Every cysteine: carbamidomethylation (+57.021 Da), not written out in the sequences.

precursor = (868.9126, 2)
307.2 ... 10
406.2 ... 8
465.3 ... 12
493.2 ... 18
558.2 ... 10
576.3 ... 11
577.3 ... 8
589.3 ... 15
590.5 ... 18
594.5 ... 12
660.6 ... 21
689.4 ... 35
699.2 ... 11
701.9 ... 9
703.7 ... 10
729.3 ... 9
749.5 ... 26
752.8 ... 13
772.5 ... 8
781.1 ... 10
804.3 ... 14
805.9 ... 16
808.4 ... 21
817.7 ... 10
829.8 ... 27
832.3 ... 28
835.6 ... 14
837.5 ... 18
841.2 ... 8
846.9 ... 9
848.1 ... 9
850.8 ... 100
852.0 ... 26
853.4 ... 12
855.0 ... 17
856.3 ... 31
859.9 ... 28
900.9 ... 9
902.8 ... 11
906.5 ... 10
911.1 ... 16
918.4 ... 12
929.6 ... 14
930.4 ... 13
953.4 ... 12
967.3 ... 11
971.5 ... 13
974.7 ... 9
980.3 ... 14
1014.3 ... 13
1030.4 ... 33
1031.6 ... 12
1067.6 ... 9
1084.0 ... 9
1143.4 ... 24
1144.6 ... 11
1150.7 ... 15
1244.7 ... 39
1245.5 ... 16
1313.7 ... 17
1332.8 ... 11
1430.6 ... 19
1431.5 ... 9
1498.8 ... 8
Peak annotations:
mz,ion
307.2,y2 +CK
406.2,y3 +V
929.6,y8
1030.4,y9 +T
1143.4,y10 +L
1244.7,y11 +T
749.5,y14^2+ +GPV
493.2,b5
808.4,b8 +TLT
980.3,b10 +DG
1067.6,b11 +S
1430.6,b14 +TYV
576.3,b6-H2O
689.4,b7-H2O
1150.7,b12-H2O
1313.7,b13-H2O
465.3,a5 or y8^2+
859.9,precursor-H2O^2+
1144.6,y10 M+1
1245.5,y11 M+1
1431.5,b14 M+1
Possible sequences: {"(pyro)-QQGPVTLTDGSTYVCK": "secure, 99%"}
Chemical formula: C74H117N19O27S
Calculated monoisotopic mass: 1735.8087 Da
Mass error: +1.1 ppm
Bond coverage: 9 of 15
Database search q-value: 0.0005
Precursor neutral mass: 1735.811 Da
Residues whose order the peaks leave open: Q1-Q2, G3-V5, D9-G10, T12-Y13, C15-K16

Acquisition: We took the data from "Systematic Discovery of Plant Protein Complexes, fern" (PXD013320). organism=Ceratopteris richardii. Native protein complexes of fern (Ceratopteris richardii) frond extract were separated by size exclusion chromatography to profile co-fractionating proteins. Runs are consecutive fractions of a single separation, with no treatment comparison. The peptides result from digestion with trypsin. The peptides were measured on Orbitrap Fusion. Expect fragment mass errors of up to 0.5 m/z.